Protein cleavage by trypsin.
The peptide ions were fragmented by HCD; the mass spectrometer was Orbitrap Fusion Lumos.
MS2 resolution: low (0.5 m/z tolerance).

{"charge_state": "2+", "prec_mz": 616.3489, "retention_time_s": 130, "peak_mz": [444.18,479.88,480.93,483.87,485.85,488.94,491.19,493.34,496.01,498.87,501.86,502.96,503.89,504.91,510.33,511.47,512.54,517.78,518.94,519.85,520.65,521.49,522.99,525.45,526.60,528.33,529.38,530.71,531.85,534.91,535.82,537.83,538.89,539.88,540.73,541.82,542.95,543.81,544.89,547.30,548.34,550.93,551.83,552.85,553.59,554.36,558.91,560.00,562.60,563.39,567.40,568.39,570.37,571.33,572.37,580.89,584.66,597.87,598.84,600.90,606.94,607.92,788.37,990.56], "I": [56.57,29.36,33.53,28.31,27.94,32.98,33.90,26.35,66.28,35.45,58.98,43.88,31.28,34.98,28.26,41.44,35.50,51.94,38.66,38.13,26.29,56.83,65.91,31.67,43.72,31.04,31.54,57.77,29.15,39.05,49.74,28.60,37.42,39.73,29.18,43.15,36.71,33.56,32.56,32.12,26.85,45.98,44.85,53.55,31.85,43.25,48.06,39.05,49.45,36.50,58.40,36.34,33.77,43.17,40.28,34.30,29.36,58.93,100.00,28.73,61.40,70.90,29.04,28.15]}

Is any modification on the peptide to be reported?
Modifications to report: none.

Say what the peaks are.
y4+	444.18
y9+	990.56
b7+	788.37

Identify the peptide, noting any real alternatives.
1. LQGSHHKPLSK | probable

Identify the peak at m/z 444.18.
What appears at m/z 444.18 is y4+, namely the last 4 residues (PLSK), charge 1+.